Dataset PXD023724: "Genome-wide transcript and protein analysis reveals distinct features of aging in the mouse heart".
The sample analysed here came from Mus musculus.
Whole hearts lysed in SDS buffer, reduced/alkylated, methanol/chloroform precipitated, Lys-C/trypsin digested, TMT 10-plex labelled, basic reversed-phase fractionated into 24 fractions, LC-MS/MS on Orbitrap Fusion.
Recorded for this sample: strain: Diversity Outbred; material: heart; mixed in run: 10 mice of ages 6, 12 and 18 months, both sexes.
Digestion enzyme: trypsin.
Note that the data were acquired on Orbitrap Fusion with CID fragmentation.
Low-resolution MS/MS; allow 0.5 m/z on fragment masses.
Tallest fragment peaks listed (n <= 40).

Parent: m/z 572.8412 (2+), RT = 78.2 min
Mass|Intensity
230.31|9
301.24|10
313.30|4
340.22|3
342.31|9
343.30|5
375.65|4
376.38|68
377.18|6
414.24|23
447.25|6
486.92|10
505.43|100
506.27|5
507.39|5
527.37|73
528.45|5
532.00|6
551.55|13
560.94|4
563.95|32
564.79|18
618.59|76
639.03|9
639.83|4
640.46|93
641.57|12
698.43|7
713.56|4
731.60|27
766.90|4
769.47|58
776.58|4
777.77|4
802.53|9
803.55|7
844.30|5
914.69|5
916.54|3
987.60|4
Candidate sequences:
* DNLAILEK[+229.1629], probability 99%
Monoisotopic mass: 1143.6702 Da | Explained intensity: 81% | Bonds covered: 6 of 7 | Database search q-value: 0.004 | Source protein: Calcium-binding protein 39-like (Cab39l, Q9DB16) | Position in protein: 23-30 | Protein's organism: Mus musculus | Observed mass: 1143.668 Da | Residues the ladder does not order: D1-N2
Peak identities:
230.31  b2
343.30  b3
376.38  y1
377.18  y1 isotope
414.24  b4
505.43  y2
506.27  y2 isotope
527.37  b5
528.45  b5 isotope
563.95  precursor-H2O^2
618.59  y3
640.46  b6
641.57  b6 isotope
713.56  y4-H2O
731.60  y4
769.47  b7
802.53  y5